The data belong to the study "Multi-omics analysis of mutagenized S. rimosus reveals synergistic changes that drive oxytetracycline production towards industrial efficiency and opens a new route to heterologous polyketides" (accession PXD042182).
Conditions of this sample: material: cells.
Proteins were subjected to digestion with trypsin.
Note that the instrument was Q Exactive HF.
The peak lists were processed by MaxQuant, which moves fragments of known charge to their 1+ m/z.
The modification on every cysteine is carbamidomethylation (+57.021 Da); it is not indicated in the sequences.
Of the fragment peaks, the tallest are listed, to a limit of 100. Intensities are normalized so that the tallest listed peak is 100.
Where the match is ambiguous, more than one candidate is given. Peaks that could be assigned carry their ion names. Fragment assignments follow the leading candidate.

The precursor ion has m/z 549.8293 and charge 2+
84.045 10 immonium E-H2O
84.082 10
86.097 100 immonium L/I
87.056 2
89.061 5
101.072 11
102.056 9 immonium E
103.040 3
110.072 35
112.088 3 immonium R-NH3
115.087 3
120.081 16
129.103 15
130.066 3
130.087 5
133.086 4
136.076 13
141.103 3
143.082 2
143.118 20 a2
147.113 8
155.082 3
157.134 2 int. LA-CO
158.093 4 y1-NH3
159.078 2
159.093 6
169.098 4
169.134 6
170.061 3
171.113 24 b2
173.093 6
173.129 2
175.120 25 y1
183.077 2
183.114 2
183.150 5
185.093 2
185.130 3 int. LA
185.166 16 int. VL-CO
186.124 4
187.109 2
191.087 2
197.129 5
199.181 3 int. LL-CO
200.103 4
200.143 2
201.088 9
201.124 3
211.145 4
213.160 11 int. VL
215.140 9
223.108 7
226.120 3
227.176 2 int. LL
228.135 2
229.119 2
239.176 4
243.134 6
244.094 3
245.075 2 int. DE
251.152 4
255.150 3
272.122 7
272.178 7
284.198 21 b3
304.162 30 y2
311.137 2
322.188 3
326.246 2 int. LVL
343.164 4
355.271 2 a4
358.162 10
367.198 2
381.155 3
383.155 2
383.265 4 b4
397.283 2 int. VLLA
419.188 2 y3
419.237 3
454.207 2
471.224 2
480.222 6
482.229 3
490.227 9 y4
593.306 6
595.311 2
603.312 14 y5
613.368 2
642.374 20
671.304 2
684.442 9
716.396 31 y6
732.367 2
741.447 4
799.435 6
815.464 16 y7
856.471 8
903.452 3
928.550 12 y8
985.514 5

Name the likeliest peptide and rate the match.
AVLVLLADER
Estimated probability: 99%